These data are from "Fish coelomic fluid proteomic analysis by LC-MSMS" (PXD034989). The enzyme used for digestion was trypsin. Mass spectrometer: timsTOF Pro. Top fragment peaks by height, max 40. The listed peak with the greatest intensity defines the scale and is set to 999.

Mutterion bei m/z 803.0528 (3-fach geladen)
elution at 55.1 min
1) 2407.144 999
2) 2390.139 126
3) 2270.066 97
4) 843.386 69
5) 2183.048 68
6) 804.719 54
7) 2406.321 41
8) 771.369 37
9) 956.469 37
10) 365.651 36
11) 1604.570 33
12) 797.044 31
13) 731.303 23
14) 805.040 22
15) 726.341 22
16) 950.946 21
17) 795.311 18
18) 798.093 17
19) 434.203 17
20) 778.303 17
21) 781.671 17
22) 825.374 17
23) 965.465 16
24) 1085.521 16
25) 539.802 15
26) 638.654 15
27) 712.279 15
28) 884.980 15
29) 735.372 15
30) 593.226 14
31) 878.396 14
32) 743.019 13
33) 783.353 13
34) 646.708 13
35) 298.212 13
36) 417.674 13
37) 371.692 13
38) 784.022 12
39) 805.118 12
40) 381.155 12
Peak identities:
- y6, 735.37
- y8 +VM, 965.47
- y12²⁺, 726.34
- y19, 2183.05
- y20 +S, 2270.07
- b7²⁺, 365.65
- b8 +I, 843.39
- b9 +I, 956.47
- b14²⁺, 771.37
- b17²⁺ +MLD, 950.95
- b4-H2O, 381.16
- b7-H2O, 712.28
- b8-H2O, 825.37
- p-H2O³⁺, 797.04
- p, 2407.14
Candidate: HSSSTETIIQDDKVMLDC[Carbamidomethyl]TVK (strong)
Chemical formula: C99H167N27O38S2 | Cleavages seen: 9 of 20 | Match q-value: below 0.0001 | Neutral mass: 2406.137 Da | Order not fixed by the main ion series: S3-T7, Q10-K13, L16-D17, C18-K21